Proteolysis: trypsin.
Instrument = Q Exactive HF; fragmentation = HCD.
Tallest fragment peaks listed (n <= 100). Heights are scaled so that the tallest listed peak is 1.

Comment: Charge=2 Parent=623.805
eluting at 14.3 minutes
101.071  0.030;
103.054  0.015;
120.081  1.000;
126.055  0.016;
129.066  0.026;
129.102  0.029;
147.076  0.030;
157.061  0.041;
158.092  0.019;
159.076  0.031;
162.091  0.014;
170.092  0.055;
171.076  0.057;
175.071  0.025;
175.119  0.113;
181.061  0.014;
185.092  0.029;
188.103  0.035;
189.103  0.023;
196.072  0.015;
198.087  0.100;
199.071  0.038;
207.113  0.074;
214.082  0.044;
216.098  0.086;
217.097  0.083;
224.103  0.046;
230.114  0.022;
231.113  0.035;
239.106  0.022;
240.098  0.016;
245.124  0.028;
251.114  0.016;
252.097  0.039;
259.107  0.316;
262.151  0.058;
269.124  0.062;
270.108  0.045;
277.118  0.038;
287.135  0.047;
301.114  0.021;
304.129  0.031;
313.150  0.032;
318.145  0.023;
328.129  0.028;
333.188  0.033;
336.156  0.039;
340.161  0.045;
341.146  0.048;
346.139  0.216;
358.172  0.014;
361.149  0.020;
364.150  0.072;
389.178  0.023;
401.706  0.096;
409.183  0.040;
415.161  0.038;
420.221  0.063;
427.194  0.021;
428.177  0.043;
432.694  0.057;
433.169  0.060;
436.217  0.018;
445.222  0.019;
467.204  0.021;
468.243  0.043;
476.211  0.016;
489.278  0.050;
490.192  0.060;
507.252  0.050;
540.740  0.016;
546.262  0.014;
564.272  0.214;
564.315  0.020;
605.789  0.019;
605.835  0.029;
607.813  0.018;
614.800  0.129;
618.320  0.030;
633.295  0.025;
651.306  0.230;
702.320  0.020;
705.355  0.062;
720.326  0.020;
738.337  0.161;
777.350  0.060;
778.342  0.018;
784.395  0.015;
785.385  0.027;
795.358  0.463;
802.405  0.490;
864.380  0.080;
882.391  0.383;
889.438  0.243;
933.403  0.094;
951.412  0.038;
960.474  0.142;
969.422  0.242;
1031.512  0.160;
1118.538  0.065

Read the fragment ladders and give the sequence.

Converting the precursor at m/z 623.805 (2+) to neutral mass gives 1245.595 Da.

Reading from the C-terminal end, the y series starts at water plus a proton (19.018):
y1 175.119: +156.101 = R
y2 262.151: +87.032 = S
y4 489.278: +227.127 = a gap that could be A + R, or L/I + N, or Q + V
y5 618.320: +129.042 = E
y6 705.355: +87.035 = S
y7 802.405: +97.050 = P
y8 889.438: +87.033 = S
y9 960.474: +71.036 = A
y10 1031.512: +71.038 = A
y11 1118.538: +87.026 = S
Between the last y ion and the whole peptide (MH+): 128.06 = Q

b series from the N-terminal end, starting value H+ (1.007):
b2 216.098: +215.091 = a gap that could be N + T, or Q + S
b3 287.135: +71.037 = A
b4 358.172: +71.037 = A

Reading, N- to C-terminus: QSAASPSE[gap 227.127]SR (unresolved stretches are given as masses).

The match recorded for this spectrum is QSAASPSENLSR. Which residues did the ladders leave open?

227.127: NL, 227.127 by calculation
Peptide mass: 1245.595 Da (calculated).

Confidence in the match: 99%
What each peak is: 175.119 [y1], 262.151 [y2], 489.278 [y4], 618.320 [y5], 705.355 [y6], 802.405 [y7], 401.706 [y7++], 889.438 [y8], 445.222 [y8++], 960.474 [y9], 1031.512 [y10], 1118.538 [y11], 216.098 [b2], 287.135 [b3], 358.172 [b4], 158.092 [y1-NH3], 245.124 [y2-NH3], 784.395 [y7-H2O], 785.385 [y7-NH3], 436.217 [y8-H2O++], 507.252 [y10-H2O++], 198.087 [b2-H2O], 199.071 [b2-NH3], 269.124 [b3-H2O], 270.108 [b3-NH3], 340.161 [b4-H2O], 341.146 [b4-NH3], 427.194 [b5-H2O], 428.177 [b5-NH3], 101.071 [a1], 188.103 [a2], 614.800 [precursor-H2O++], 230.114 [internal SAA]